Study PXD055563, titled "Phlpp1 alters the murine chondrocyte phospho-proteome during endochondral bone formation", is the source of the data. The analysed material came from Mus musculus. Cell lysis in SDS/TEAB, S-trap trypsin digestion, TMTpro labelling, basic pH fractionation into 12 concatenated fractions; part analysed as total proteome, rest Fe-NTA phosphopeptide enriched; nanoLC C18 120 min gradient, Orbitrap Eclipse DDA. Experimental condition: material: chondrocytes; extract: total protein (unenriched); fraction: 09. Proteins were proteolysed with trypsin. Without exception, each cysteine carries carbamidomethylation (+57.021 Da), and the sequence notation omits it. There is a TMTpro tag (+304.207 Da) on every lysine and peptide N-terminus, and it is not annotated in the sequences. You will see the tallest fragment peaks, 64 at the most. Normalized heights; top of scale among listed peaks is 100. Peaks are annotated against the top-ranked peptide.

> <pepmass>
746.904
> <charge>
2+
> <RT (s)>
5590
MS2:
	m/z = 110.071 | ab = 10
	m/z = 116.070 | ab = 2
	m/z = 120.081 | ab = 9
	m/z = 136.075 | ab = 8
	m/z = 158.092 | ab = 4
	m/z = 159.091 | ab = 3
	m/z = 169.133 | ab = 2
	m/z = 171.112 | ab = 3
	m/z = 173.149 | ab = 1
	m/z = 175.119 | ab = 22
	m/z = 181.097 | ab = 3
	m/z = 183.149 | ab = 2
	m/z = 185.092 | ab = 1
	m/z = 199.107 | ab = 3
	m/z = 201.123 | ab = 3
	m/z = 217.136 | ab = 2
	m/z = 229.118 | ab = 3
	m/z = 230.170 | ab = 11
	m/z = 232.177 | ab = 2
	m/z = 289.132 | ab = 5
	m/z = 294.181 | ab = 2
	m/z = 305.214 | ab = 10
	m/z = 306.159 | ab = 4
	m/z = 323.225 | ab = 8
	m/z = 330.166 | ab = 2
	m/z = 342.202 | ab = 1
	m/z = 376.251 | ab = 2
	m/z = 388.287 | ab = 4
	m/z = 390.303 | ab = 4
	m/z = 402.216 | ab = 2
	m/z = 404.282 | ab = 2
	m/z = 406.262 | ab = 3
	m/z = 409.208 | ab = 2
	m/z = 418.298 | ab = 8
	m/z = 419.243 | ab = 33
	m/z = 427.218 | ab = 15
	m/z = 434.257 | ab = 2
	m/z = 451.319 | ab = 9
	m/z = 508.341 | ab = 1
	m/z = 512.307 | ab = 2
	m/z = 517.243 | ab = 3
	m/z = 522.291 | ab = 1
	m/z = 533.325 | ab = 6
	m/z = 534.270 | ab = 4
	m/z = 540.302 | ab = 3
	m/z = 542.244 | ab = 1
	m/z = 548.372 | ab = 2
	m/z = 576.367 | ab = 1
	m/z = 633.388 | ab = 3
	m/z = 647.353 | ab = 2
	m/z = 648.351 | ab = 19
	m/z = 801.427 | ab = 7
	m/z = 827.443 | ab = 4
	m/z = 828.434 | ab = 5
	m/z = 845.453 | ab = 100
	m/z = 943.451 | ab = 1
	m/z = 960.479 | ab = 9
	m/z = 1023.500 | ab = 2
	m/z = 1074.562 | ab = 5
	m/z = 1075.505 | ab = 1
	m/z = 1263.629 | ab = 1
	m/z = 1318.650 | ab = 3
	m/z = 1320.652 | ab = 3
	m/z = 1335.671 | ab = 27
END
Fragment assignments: 158.092 [y1-17]; 171.112 [internal PT-28]; 175.119 [y1]; 181.097 [internal PT-18]; 199.107 [internal PT]; 201.123 [internal LD-28]; 229.118 [internal LD]; 289.132 [y2-17]; 305.214 [tag ion]; 306.159 [y2]; 330.166 [internal TLD]; 342.202 [internal LDI]; 390.303 [a1]; 402.216 [y3-17]; 418.298 [b1]; 419.243 [y3]; 427.218 [internal DPTL]; 517.243 [y4-17]; 533.325 [b2]; 534.270 [y4]; 540.302 [internal PTLDI]; 647.353 [y5]; 648.351 [b3]; 827.443 [y7-18]; 828.434 [b5-18]; 845.453 [y7]; 943.451 [y8-17]; 960.479 [y8]; 1074.562 [b7]; 1075.505 [y9]
Interpretation: LDDPTLDIMR (99%)
Monoisotopic mass: 1491.7928 Da; Explained intensity: 67%; Bonds covered: 8 of 9; From protein: Collagenase 3 (Mmp13, P33435); Residues: 84-93; Species: Mus musculus; Residues the ladder does not order: P4-T5